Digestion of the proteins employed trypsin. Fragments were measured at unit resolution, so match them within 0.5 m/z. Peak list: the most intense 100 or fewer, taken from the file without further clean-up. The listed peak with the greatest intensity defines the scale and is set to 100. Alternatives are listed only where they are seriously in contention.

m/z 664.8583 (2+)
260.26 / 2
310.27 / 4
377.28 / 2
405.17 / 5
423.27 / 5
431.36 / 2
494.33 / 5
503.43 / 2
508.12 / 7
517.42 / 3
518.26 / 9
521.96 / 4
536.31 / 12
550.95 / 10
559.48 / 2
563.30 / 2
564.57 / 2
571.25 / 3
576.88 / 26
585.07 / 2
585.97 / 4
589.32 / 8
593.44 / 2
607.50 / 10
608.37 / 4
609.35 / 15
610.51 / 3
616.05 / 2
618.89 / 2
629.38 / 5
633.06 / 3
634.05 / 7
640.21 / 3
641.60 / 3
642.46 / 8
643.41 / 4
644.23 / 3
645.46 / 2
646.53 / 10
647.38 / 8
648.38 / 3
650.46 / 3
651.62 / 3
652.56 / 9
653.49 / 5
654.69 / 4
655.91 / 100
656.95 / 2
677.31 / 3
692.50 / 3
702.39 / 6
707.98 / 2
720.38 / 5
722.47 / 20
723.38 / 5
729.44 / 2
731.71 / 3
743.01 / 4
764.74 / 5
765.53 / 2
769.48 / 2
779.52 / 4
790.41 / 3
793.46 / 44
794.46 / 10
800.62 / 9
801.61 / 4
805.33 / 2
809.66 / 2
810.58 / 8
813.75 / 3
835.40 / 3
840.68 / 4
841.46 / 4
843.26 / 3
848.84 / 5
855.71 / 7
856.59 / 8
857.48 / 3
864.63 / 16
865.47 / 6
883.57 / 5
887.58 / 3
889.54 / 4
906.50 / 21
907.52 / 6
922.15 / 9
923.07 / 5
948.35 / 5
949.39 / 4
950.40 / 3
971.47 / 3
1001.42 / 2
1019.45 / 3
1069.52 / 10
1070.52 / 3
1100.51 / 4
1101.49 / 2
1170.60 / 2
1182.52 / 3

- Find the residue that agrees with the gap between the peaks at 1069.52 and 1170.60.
  Peak-to-peak difference 101.08; matches threonine (T), residue mass 101.05.

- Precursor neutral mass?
  That works out to 1327.702 Da: (m/z − 1.00728) × 2.

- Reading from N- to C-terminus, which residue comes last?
  Residue: lysine (K).

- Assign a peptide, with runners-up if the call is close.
  TGTYIALDALYK (0.95)

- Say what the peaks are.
  310.27 y2, 405.17 b4-18, 494.33 y4, 518.26 b5-18, 536.31 b5, 576.88 y10-18(2+), 589.32 b6-18, 607.50 b6, 608.37 b6 M+1, 609.35 y5, 610.51 y5 M+1, 655.91 prec-18(2+), 702.39 b7-18, 720.38 b7, 722.47 y6, 723.38 y6 M+1, 793.46 y7, 794.46 y7 M+1, 835.40 b8, 906.50 b9 or y8, 1069.52 y9, 1070.52 y9 M+1, 1170.60 y10

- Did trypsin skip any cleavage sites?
  Zero missed sites.

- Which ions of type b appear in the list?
  b5, b6, b7 and b8.